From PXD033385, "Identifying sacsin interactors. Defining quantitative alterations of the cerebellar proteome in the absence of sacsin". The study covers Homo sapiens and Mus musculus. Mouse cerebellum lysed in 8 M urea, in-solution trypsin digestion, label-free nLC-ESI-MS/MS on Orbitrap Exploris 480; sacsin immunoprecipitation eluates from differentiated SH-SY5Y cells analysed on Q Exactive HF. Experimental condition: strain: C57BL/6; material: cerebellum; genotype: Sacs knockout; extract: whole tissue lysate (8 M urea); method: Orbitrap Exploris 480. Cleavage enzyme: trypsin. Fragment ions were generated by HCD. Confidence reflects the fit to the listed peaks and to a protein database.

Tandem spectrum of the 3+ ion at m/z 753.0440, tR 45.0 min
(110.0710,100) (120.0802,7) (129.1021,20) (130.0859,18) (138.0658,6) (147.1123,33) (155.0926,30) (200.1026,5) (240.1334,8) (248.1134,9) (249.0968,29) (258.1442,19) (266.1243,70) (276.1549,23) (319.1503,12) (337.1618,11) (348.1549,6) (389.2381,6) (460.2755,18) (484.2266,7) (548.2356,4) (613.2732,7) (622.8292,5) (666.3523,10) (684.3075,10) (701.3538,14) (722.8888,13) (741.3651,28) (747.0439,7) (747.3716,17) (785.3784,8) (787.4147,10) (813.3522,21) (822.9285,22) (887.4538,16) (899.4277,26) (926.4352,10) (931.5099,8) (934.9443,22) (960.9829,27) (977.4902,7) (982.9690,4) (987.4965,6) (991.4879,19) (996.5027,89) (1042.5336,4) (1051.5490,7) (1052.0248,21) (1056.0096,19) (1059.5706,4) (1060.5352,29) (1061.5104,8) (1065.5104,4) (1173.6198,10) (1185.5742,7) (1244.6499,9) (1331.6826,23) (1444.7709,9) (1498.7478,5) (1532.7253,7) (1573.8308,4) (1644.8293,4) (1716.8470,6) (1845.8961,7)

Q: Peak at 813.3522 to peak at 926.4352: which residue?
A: A difference of 113.0830 is observed; it matches leucine or isoleucine (L/I), residue mass 113.0841.

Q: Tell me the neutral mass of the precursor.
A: (m/z − 1.00728) × 3 = 2256.110 Da.

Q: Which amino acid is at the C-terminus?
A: Lysine (K).

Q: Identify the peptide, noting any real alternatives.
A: HQAFEAELSANQSRIDALEK
Reliability: secure, 99%

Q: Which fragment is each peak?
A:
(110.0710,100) [imm(H)] (120.0802,7) [imm(F)] (129.1021,20) [y1-18] (130.0859,18) [y1-17] (138.0658,6) [?] (147.1123,33) [y1] (155.0926,30) [?] (200.1026,5) [internal QA] (240.1334,8) [?] (248.1134,9) [b2-18] (249.0968,29) [b2-17] (258.1442,19) [y2-18] (266.1243,70) [b2] (276.1549,23) [y2] (319.1503,12) [b3-18] (337.1618,11) [b3] (348.1549,6) [internal AFE] (389.2381,6) [y3] (460.2755,18) [y4] (484.2266,7) [b4] (548.2356,4) [?] (613.2732,7) [b5] (622.8292,5) [y11^2+] (666.3523,10) [y12^2+] (684.3075,10) [b6] (701.3538,14) [?] (722.8888,13) [y13^2+] (741.3651,28) [?] (747.0439,7) [prec-18^3+] (747.3716,17) [prec-17^3+] (785.3784,8) [b14^2+] (787.4147,10) [y14^2+] (813.3522,21) [b7] (822.9285,22) [y15^2+] (887.4538,16) [y16^2+] (899.4277,26) [b16^2+] (926.4352,10) [b8] (931.5099,8) [y8] (934.9443,22) [b17^2+] (960.9829,27) [y17^2+] (977.4902,7) [?] (982.9690,4) [b18-17^2+] (987.4965,6) [y18-18^2+] (991.4879,19) [b18^2+] (996.5027,89) [y18^2+] (1042.5336,4) [?] (1051.5490,7) [?] (1052.0248,21) [y19-17^2+] (1056.0096,19) [b19^2+] (1059.5706,4) [y9] (1060.5352,29) [y19^2+] (1061.5104,8) [?] (1065.5104,4) [?] (1173.6198,10) [y10] (1185.5742,7) [?] (1244.6499,9) [y11] (1331.6826,23) [y12] (1444.7709,9) [y13] (1498.7478,5) [?] (1532.7253,7) [?] (1573.8308,4) [?] (1644.8293,4) [?] (1716.8470,6) [?] (1845.8961,7) [?]